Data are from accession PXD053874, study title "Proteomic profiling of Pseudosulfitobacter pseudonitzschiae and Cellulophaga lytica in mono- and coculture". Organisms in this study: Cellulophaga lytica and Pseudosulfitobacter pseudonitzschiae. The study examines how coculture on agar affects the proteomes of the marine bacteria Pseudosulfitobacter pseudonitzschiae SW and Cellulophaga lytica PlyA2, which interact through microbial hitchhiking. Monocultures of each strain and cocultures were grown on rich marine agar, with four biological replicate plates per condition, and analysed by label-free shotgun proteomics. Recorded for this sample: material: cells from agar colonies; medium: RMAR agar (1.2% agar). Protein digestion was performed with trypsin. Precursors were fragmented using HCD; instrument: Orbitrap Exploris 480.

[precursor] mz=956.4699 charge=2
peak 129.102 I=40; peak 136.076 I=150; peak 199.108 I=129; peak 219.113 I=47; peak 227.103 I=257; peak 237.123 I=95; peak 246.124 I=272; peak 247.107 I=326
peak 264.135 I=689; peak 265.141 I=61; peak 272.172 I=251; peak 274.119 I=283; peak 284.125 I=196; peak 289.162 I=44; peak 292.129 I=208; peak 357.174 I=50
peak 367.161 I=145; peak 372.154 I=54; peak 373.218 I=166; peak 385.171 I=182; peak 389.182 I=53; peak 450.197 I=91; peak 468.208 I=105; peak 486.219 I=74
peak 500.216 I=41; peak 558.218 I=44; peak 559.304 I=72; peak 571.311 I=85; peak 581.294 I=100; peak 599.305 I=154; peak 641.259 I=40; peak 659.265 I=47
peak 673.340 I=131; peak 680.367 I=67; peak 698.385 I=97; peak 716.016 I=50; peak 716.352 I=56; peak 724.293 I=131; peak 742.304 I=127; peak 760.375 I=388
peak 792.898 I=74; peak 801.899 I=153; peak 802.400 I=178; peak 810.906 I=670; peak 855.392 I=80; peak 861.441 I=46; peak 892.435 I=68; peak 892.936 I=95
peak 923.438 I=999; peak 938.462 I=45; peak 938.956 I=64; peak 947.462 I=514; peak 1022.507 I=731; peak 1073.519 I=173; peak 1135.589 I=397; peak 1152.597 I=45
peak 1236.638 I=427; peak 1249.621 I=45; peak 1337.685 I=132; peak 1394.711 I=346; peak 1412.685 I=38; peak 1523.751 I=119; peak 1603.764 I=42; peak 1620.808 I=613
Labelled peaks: {"y2": 272.172, "y3": 373.218, "y4": 559.304, "y5": 673.340, "y6": 760.375, "y7": 923.438, "y8": 1022.507, "y9": 1135.589, "y10": 1236.638, "y11": 1337.685, "y12": 1394.711, "y13": 1523.751, "y14": 1620.808, "y14²⁺": 810.906, "y15²⁺": 892.435, "b2": 292.129, "b3": 389.182, "y14-NH3": 1603.764, "y14-H2O²⁺": 801.899, "b2-H2O": 274.119, "b3-NH3": 372.154, "b4-H2O": 500.216, "b5-NH3": 558.218, "b6-NH3": 659.265, "a2": 264.135, "p-H2O²⁺": 947.462, "internal-TP": 199.108, "internal-PE": 227.103, "internal-PEG": 284.125, "internal-PEGT": 385.171, "internal-PEGTT": 486.219, "internal-PEGTTL": 599.305, "Y immonium": 136.076, "y14-H2O²⁺+i": 802.400, "y15²⁺+i": 892.936}
Match: QYPEGTTLVYSNWTPR
Confidence: 99%
Formula: C87H126N22O27 | Precursor error: +4.7 ppm | Bonds covered: 14 of 15 | Species: Cellulophaga lytica | Observed mass: 1910.925 Da | Order taken from the database: P15-R16